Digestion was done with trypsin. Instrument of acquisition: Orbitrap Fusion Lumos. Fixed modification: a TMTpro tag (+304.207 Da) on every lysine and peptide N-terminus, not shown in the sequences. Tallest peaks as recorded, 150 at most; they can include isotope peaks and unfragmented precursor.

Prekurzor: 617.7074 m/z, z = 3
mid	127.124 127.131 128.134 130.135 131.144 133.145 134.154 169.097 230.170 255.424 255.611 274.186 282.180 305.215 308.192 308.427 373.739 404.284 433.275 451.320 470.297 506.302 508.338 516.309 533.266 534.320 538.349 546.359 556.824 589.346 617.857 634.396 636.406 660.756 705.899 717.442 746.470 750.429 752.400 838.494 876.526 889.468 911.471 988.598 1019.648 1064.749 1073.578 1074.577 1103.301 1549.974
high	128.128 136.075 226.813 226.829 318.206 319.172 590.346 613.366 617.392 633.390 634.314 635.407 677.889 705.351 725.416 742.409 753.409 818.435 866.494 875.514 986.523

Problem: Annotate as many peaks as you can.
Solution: y1 = 451.32 | y2 = 538.35 | y3 = 635.41 | y3^2 = 318.21 | y4 = 750.43 | b1 = 433.28 | b2 = 534.32 | b3 = 633.39 | b4 = 746.47 | b5 = 875.51 | b6 = 988.60 | y3-H2O = 617.39 | b2-H2O = 516.31 | tag ion = 305.22 | tag reporter = 127.12 | tag reporter = 127.13 | tag reporter = 128.13 | tag reporter = 128.13 | tag reporter = 130.14 | tag reporter = 131.14 | tag reporter = 133.15 | tag reporter = 134.15 | b3 isotope = 634.40 | y3 isotope = 636.41

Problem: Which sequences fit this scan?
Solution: QTVLEIIDPSK
How sure: almost certain
Looks chimeric with: VADYIPALATVDGSR/3 at m/z 618.01, with y3 = 319.17 | y5 = 533.27 | b3 = 590.35 | y6 = 634.31 | y7 = 705.35 | b4 = 753.41 | y8 = 818.44 | b5 = 866.49 | y9 = 889.47 | y10 = 986.52